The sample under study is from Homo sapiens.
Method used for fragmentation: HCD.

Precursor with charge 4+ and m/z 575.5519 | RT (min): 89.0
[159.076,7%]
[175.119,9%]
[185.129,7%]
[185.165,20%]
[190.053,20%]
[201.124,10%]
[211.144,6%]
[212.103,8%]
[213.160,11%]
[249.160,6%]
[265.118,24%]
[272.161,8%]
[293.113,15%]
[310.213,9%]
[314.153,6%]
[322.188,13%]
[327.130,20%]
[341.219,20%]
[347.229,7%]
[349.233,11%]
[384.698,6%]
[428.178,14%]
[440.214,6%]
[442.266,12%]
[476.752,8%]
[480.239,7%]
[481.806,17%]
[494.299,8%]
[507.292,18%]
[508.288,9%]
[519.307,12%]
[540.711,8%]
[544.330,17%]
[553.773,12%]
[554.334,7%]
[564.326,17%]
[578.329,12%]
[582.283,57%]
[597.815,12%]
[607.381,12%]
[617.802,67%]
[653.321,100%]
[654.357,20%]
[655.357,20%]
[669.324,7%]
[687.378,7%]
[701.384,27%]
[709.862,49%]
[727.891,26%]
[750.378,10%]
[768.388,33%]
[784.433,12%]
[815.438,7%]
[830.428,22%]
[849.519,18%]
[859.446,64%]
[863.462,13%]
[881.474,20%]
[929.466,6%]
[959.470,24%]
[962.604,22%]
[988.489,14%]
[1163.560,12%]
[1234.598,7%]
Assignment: VLQTPNDLLAAGFEEHKFRN (99%)
Modifications: none | Backbone bonds with an ion: 13 of 19 | Measured neutral mass: 2298.178 Da | Order taken from the database: V1-L2, P5-D7, K17-N20
Fragment assignments: 653.321: y11^2+, 617.802: y10^2+, 582.283: y9^2+, 709.862: y12^2+, 768.388: b7, 701.384: y5, 959.470: y7, 830.428: y6, 881.474: b8, 327.130: internal-PND, 341.219: b3, 185.165: a2, 564.326: y4, 428.178: internal-TPND, 863.462: b8-H2O, 1163.560: y9, 442.266: b4, 553.773: y8^2+, 213.160: b2, 750.378: b7-H2O, 212.103: internal-PN, 185.129: internal-LA, 1234.598: y10, 480.239: y7^2+, 440.214: internal-PNDL, 929.466: y16^2+